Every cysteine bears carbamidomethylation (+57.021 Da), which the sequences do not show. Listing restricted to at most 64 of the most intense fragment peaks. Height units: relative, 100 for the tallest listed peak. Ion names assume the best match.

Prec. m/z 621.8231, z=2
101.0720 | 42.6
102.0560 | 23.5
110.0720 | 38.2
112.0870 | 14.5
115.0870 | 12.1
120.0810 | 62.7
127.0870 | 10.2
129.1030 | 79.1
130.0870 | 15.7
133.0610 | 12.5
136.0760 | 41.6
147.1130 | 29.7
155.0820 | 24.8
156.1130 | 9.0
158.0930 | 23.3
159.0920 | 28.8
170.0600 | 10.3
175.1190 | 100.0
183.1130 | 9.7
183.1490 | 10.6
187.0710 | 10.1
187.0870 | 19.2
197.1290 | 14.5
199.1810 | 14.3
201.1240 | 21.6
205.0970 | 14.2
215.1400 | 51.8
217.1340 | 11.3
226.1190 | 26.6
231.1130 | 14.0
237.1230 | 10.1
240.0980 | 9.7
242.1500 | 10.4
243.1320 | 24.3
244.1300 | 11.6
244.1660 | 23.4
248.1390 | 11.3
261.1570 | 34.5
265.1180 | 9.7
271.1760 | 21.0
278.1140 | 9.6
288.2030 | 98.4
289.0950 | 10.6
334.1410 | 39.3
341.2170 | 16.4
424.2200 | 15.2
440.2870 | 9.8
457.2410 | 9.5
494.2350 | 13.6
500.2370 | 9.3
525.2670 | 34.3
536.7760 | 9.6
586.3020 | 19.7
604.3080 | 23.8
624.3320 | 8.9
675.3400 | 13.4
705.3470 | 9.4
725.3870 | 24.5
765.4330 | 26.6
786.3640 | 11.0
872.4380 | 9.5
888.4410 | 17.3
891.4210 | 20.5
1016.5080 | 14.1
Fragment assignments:
ion	m/z
y1 +K	147.1130
y2 +N	261.1570
y3 +Y	424.2200
y4 +T	525.2670
y5 +V	624.3320
y6 +T	725.3870
y7 +F	872.4380
b2 +LE	243.1320
y1-H2O	129.1030
y1-NH3	130.0870
y2-NH3	244.1300
a2	215.1400
immonium Q	101.0720
immonium E	102.0560
immonium F	120.0810
immonium Y	136.0760
Putative IDs:
* LEQFTVTYNK, 99%
Molecular formula: C57H87N13O18
Calculated monoisotopic mass: 1241.6292 Da
Mass error: +2.0 ppm
Backbone bonds with an ion: 8 of 9
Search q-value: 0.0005
Source protein: BTB domain-containing protein (NCU05921, Q7S0Y3)
Protein's organism: Neurospora crassa
Neutral mass: 1241.632 Da
Order taken from the database: L1-E2

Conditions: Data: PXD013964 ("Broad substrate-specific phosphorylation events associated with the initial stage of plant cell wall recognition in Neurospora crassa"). Taxon: Neurospora crassa. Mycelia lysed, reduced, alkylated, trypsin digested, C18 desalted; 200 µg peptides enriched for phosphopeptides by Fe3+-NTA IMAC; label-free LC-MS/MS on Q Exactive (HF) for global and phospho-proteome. Recorded for this sample: strain: FGSC 2489; genotype: wild type; medium: Vogel's salts, pre-grown on 2% sucrose; treatment: D-galacturonic acid + L-rhamnose; dose: 1 mM each; time: 2 minute. The proteins underwent trypsin digestion.